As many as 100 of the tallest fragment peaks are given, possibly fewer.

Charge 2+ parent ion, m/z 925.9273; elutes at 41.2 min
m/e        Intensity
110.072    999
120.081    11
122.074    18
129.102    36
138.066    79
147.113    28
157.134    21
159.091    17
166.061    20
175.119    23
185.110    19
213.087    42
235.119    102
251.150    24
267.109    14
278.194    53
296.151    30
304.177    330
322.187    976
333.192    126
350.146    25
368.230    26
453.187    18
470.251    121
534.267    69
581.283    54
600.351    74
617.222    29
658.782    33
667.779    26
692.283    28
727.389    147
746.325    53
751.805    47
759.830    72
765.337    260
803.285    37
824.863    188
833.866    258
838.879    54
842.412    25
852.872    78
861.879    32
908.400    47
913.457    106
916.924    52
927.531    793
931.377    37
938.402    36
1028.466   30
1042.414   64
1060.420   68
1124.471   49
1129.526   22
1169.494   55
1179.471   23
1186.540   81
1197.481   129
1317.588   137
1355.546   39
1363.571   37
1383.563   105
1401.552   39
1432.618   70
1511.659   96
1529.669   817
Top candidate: ALHPDMGTDADKEHWK
Certainty: 0.99
Runners-up: none close
PTMs: none
Monoisotopic mass: 1849.8417 Da
Cleavages seen: 12 of 15
Protein match: L-lactate dehydrogenase A chain (LDHA, P00340)
Ions assigned: 147.113 = y1, 333.192 = y2, 470.251 = y3, 727.389 = y5, 842.412 = y6, 913.457 = y7, 1129.526 = y9, 1186.540 = y10, 1317.588 = y11, 1432.618 = y12, 1529.669 = y13, 765.337 = y13++, 833.866 = y14++, 322.187 = b3, 534.267 = b5, 938.402 = b9, 1124.471 = b11, 759.830 = b14++, 852.872 = b15++, 129.102 = y1-H2O, 581.283 = y4-H2O, 1511.659 = y13-H2O, 824.863 = y14-H2O++, 304.177 = b3-H2O, 157.134 = a2, 916.924 = precursor-H2O++, 213.087 = int PD, 235.119 = int HP, 251.150 = int LH, 267.109 = int EH, 350.146 = int HPD, 453.187 = int EHW, 617.222 = int PDMGTD, 110.072 = immonium H, 159.091 = immonium W

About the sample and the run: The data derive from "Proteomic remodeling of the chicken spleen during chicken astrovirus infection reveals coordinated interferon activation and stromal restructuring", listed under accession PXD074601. This one is from Gallus gallus. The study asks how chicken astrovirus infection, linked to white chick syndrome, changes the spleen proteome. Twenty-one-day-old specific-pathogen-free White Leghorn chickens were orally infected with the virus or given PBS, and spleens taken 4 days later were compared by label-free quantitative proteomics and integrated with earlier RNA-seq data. The sample: strain: specific-pathogen-free White Leghorn; material: spleen; time: 4 days post-infection. Protease for the digest: trypsin. Instrument used: Q Exactive.